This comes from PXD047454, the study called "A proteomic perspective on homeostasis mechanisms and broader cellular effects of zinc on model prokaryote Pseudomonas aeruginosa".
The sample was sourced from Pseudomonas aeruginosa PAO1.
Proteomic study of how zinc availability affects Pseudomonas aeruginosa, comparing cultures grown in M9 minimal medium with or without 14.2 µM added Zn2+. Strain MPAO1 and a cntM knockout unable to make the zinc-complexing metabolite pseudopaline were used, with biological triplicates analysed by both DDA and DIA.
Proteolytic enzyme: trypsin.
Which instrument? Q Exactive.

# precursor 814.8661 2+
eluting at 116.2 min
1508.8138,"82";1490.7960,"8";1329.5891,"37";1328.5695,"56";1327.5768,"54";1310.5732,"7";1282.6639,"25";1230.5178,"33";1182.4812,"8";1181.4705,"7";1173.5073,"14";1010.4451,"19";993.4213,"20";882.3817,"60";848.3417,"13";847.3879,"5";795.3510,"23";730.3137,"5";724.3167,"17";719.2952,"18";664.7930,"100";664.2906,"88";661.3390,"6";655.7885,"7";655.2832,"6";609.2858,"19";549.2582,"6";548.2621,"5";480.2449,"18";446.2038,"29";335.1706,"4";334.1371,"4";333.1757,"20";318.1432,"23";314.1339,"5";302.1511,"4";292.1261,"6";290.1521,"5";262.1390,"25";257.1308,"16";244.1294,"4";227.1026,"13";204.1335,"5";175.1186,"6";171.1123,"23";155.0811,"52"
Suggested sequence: GLMPGYQSADEFADK
Assignment confidence: 99%
Other contenders: none close
Theoretical neutral mass: 1627.7188 Da
Error: -0.7 ppm
Intensity explained: 72%
Bond coverage: 12 of 14
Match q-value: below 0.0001
From protein: Cbb3-type cytochrome c oxidase subunit (ccoP1, Q9I3G5)
Protein positions: 84-98
Precursor neutral mass: 1627.718 Da
Explained peaks: 664.7930 is y12++ isotope, 664.2906 is y12++, 882.3817 is y8, 1328.5695 is y12 isotope, 1327.5768 is y12, 155.0811 is internal PG, 1230.5178 is y11, 446.2038 is internal PGYQ, 262.1390 is y2, 318.1432 is internal PGY, 795.3510 is y7, 171.1123 is b2, 333.1757 is y3, 993.4213 is y9-NH3, 1010.4451 is y9, 609.2858 is y5, 480.2449 is y4, 724.3167 is y6, 1173.5073 is y10, 655.7885 is y12-H2O++ isotope, 655.2832 is y12-H2O++, 292.1261 is internal YQ, 730.3137 is b7-NH3, 244.1294 is y2-H2O, 302.1511 is b3, 334.1371 is internal FAD